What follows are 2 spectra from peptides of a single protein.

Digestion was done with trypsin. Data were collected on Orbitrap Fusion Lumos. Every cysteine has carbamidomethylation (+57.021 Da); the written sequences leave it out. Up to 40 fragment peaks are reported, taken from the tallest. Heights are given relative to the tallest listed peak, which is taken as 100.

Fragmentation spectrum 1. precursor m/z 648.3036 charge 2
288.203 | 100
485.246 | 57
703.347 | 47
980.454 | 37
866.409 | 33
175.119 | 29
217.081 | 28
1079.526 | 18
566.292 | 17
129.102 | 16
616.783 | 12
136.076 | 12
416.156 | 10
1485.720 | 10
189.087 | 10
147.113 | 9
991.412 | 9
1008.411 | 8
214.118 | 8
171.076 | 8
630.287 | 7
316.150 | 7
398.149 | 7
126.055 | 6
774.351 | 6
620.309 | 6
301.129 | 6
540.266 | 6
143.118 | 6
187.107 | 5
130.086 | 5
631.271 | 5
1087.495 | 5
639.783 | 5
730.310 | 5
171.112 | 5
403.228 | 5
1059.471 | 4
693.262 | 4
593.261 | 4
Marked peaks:
288.203 → y2
703.347 → y5
980.454 → y7
866.409 → y6
175.119 → y1
217.081 → b2
1079.526 → y8
566.292 → y4
136.076 → imm. Y
416.156 → int HYD
189.087 → a2
1008.411 → b8
214.118 → int VN
316.150 → b3
301.129 → int YH
540.266 → y8++
639.783 → p-NH3++
730.310 → b6
403.228 → y3
593.261 → b5
Likeliest peptide: TDVNYHYDIR
Reliability: 99%

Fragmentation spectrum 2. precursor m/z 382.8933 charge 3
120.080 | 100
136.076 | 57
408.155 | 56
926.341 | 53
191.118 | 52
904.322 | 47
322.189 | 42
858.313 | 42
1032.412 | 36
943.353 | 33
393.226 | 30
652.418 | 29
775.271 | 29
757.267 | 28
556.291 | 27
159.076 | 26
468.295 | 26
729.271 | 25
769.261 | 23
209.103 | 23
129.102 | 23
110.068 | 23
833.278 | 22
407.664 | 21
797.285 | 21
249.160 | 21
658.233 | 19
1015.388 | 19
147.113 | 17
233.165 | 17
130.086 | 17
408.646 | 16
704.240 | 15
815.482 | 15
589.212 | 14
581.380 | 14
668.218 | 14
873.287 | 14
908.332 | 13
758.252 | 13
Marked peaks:
120.080 → imm. F
136.076 → imm. Y
191.118 → a2
322.189 → int AIH
393.226 → int AIHA
652.418 → y6
468.295 → y4
129.102 → y1-H2O
147.113 → y1
130.086 → y1-NH3
815.482 → y7
581.380 → y5
Likeliest peptide: AFIYAIHAIK
Reliability: 99%

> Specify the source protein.
Ubiquinone biosynthesis O-methyltransferase, mitochondrial (coq3, A0A1B6FXD2, Cuerna arida).

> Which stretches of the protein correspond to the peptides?
TDVNYHYDIR (52-61), AFIYAIHAIK (293-302).

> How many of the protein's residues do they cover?
In residues: 20 of 308, or 6%.